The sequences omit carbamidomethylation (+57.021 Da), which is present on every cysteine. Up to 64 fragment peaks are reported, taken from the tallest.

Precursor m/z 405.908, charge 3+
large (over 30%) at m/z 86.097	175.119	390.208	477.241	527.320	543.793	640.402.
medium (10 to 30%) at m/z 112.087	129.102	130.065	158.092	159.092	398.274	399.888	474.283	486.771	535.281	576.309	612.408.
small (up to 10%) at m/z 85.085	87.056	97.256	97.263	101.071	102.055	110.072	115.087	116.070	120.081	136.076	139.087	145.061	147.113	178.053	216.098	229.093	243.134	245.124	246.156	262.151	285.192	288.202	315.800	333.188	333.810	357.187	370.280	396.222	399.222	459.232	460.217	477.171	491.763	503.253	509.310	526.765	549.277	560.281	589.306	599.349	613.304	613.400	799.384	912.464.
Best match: KGVIEIVSGASR
Estimated confidence: secure
Could also be: nothing close
Modifications: none
Share of listed intensity explained: 55%
Bond coverage: 9 of 11
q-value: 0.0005
Order not shown by the fragments: K1-V3
Peak assignments: immonium L/I 86.10; immonium E 102.06; immonium R-NH3 112.09; internal-SG 145.06; y1-NH3 158.09; y1 175.12; internal-SGA 216.10; internal-IE 243.13; y2-NH3 245.12; y2 262.15; b3 285.19; y3 333.19; a4 370.28; y4 390.21; b4 398.27; internal-GVIE 399.22; y5-H2O 459.23; y5-NH3 460.22; y5 477.24; b5-H2O 509.31; b5 527.32; y6 576.31; a6 612.41; b6 640.40

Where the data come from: The protease used was trypsin. Acquired with HCD fragmentation.